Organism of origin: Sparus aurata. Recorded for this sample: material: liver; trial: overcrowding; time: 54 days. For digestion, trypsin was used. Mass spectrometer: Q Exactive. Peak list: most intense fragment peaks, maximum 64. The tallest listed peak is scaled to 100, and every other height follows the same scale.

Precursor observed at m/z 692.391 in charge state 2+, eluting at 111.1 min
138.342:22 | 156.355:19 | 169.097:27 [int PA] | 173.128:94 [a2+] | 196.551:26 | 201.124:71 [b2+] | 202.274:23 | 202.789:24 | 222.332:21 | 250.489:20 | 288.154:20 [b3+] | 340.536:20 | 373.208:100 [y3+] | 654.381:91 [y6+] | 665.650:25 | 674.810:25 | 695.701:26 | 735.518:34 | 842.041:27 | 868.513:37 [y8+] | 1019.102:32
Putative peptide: SLSDLTLPALPEK (prob. 90%)
Molecular formula: C62H106N14O21; Monoisotopic mass: 1382.7657 Da; Intensity explained: 56%; Bonds covered: 5 of 12; Protein: Apolipoprotein B (APOB, A0A671VIR8); Observed mass: 1382.767 Da; Order taken from the database: S1-L2, D4-L5, T6-L7, P8-L10, P11-K13